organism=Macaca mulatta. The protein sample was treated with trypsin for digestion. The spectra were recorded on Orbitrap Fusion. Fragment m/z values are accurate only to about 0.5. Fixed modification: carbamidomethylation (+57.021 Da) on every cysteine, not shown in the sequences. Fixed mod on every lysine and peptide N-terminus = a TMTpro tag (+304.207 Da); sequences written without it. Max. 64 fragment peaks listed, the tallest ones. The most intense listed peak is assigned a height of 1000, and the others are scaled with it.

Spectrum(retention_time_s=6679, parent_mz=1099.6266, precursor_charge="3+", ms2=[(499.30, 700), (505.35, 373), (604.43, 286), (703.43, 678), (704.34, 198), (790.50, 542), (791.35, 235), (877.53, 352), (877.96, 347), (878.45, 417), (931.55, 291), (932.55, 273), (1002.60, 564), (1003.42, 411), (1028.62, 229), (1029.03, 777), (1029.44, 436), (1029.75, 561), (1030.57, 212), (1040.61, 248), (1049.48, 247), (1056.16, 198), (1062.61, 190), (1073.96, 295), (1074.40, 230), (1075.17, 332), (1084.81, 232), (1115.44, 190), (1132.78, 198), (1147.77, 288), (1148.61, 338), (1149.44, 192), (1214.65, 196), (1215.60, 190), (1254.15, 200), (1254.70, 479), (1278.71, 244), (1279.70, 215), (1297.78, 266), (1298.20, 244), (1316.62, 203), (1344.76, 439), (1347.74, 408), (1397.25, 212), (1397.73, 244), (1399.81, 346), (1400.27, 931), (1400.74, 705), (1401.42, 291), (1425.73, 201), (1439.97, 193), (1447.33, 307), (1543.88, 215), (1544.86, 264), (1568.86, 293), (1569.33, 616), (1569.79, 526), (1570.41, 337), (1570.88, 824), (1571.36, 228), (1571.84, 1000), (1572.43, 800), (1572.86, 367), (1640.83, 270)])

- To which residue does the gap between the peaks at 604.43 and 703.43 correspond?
  The separation is 99.00, consistent with valine (V) at residue mass 99.07.

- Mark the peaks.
  499.30 (y(4)) | 931.55 (y(5)) | 1278.71 (y(8)) | 1425.73 (y(9)) | 1640.83 (y(11)) | 877.53 (y(12)^2) | 1254.15 (y(19)^2) | 1298.20 (y(20)^2) | 1347.74 (y(21)^2) | 1397.25 (y(22)^2) | 505.35 (b(2)) | 604.43 (b(3)) | 703.43 (b(4)) | 790.50 (b(5)) | 1214.65 (b(9)) | 1543.88 (b(12)) | 1400.27 (b(20)^2) | 1002.60 (y(6) or b(7)) | 1148.61 (y(17)^2 or b(18)^2) | 704.34 (b(4) iso1) | 791.35 (b(5) iso1) | 1279.70 (y(8) iso1)

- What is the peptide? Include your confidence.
  TVVVSPDIVTIDLNTFEFAKPVQR
Confidence in the match: very strong
Other possibilities: n/a

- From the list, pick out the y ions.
  y4, y5, y8, y9, y11, y12, y19, y20, y21 and y22.